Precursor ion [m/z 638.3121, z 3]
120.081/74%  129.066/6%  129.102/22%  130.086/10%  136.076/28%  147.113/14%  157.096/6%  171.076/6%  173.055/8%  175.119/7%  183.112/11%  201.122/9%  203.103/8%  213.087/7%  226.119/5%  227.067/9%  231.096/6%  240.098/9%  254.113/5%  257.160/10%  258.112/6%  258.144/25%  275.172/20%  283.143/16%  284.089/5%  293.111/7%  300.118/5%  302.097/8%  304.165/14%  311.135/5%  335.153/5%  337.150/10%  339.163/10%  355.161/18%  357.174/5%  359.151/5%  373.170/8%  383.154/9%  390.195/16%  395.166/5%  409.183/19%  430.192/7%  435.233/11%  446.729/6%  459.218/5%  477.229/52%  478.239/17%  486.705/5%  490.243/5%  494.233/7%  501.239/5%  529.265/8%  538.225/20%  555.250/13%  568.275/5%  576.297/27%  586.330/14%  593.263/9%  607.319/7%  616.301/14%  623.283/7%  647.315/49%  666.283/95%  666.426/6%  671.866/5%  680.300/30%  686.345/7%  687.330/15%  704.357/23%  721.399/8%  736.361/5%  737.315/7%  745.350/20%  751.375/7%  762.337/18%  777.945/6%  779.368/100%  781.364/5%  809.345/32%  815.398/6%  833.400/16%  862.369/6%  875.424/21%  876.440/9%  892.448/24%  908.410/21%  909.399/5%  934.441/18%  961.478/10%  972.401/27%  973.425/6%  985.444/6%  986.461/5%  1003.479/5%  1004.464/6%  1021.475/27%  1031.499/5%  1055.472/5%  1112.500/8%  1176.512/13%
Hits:
* [Carbamyl]-EVHEQLLSTEQVSDQK (probable)
PTMs: carbamylation on the N-terminus
Molecular formula: C79H129N23O32
Explained intensity: 53%
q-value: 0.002
Precursor neutral mass: 1911.914 Da
Order taken from the database: V2-H3
Labelled peaks:
  129.102 y1-18
  130.086 y1-17
  147.113 y1
  173.055 b1
  183.112 int. LS-18
  201.122 int. LS
  203.103 int. TE-28
  213.087 int. TE-18
  231.096 int. TE
  254.113 b2-18
  257.160 y2-18
  258.144 y2-17
  275.172 y2
  339.163 int. EQV-18
  357.174 int. EQV
  373.170 y3-17
  390.195 y3
  395.166 int. HEQ
  409.183 b3
  430.192 int. QVSD
  446.729 b7^2
  459.218 y4-18
  477.229 y4
  490.243 b8^2
  494.233 int. VHEQ
  538.225 b4
  576.297 y5
  666.283 b5
  686.345 y6-18
  687.330 y6-17
  704.357 y6
  751.375 a6
  762.337 b6-17
  779.368 b6
  815.398 y7-18
  833.400 y7
  875.424 b7-17
  892.448 b7
  934.441 y8
  961.478 b8-18
  1003.479 y9-18
  1004.464 y9-17
  1021.475 y9

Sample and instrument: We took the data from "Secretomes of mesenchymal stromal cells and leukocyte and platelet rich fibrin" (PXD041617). Organism(s): Homo sapiens. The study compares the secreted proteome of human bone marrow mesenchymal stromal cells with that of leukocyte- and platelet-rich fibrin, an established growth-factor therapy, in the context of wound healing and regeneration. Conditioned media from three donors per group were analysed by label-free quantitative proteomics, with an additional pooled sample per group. Conditioned media (48 h supplement-free culture or L-PRF), 3 kDa ultrafiltration, BCA assay, 10 µg protein trypsin digested; 0.5 µg peptides on Ultimate 3000 nano-LC with Orbitrap Exploris 480, label-free quantitation. Recorded for this sample: material: L-PRF conditioned medium; extract: conditioned medium, 3 kDa ultrafiltration. enzyme=trypsin. Fragment ions were generated by HCD.